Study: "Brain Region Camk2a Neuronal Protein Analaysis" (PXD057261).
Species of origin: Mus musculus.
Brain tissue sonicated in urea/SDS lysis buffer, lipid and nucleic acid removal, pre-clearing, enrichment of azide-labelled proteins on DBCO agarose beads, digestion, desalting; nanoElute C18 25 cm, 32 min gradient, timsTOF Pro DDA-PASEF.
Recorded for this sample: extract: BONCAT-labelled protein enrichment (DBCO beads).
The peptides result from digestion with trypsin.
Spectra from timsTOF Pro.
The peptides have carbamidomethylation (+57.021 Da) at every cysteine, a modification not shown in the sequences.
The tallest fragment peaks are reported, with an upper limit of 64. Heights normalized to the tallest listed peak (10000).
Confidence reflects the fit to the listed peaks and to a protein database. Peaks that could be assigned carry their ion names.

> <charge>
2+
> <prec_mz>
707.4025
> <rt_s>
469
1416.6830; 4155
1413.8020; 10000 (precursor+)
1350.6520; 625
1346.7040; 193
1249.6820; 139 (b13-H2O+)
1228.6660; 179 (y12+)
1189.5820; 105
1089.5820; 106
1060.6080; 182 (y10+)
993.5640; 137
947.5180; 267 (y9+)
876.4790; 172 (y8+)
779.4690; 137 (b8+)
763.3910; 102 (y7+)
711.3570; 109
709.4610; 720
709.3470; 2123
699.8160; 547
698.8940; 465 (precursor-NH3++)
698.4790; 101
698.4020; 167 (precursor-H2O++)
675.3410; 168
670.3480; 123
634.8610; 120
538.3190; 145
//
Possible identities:
#1 KGPALAIQSGDKTK - 90%
Precursor mass error: -5.9 ppm
Intensity explained: 55%
Backbone bonds with an ion: 6 of 13
Observed mass: 1412.790 Da
Order taken from the database: K1-G2, P3-A4, S9-K14